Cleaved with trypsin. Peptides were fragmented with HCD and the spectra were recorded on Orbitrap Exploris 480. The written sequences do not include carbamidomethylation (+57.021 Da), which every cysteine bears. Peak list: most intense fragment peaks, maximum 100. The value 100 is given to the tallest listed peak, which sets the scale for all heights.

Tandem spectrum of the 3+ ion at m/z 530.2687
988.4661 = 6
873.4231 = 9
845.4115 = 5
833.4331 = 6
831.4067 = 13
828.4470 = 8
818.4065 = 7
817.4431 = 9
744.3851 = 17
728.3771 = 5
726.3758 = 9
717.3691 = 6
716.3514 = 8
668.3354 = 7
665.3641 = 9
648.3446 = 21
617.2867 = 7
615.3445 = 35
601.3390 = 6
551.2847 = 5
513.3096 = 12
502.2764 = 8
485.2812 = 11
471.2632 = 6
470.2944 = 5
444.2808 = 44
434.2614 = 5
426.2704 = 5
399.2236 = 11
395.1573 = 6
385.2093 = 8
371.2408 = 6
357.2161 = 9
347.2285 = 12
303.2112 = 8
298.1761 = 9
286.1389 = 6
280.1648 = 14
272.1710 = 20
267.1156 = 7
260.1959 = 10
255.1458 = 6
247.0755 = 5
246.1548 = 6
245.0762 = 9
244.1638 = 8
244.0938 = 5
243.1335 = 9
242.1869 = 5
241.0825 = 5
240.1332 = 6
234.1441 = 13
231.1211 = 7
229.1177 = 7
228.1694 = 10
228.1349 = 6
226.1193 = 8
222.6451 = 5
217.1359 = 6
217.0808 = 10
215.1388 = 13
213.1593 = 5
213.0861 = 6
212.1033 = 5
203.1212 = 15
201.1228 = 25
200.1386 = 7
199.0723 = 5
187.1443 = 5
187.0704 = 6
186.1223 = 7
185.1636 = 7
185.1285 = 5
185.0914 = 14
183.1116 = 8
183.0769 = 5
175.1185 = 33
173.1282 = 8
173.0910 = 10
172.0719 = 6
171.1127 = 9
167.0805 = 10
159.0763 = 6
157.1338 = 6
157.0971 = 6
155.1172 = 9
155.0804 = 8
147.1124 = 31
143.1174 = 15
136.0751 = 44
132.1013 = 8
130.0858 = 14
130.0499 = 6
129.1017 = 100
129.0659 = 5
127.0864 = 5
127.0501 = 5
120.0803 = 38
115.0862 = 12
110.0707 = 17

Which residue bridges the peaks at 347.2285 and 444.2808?
Gap: 97.0523 | Match: proline (P) | Residue mass: 97.0528

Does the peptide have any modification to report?
No, there is none to report.

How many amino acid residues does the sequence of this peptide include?
14 amino acid residues.

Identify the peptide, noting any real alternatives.
VKELMDEEGNPSLK
Probability: 0.99

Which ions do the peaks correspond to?
y1	147.1124
y2	260.1959
y3	347.2285
y4	444.2808
y4^2	222.6451
y6	615.3445
y7	744.3851
y8	873.4231
y9	988.4661
b2	228.1694
b3	357.2161
b4	470.2944
b5	601.3390
b6	716.3514
b7	845.4115
y1-18	129.1017
y1-17	130.0858
y2-18	242.1869
y4-18	426.2704
y7-18	726.3758
int. PSL-18	280.1648
int. PSL	298.1761